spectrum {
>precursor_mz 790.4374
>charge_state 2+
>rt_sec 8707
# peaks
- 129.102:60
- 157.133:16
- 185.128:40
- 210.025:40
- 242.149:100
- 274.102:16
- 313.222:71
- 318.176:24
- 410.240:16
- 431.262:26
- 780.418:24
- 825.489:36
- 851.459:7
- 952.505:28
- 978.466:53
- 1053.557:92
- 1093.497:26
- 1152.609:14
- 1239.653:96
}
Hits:
1) LAGVSVTTASYVINGK: 99%
Elemental formula: C70H118N18O23
Theoretical neutral mass: 1578.8617 Da
Share of listed intensity explained: 69%
Bonds covered: 10 of 15
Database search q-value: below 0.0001
Protein match: Catabolite repressor-activator, DNA-binding transcriptional dual regulator (cra, Q88PQ6)
Residues: 9-24
Species: Pseudomonas putida
Order not fixed by the main ion series: L1-A2, S10-V12, N14-K16
Assigned peaks: y1-H2O at 129.102; a2 at 157.133; b2 at 185.128; b3 at 242.149; y3 at 318.176; b5-H2O at 410.240; y4 at 431.262; y7 at 780.418; y8 at 851.459; y9 at 952.505; y10 at 1053.557; y11 at 1152.609; y12 at 1239.653

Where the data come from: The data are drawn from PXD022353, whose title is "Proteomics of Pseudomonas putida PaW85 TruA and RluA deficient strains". Material from Pseudomonas putida KT2440 was analysed. Recorded for this sample: strain: PaW85 (KT2440 isogenic); material: whole cells; genotype: rluA deletion; medium: M9 glucose + casamino acids; time: mid-log phase. The proteins underwent trypsin digestion. Spectra were acquired on LTQ Orbitrap XL.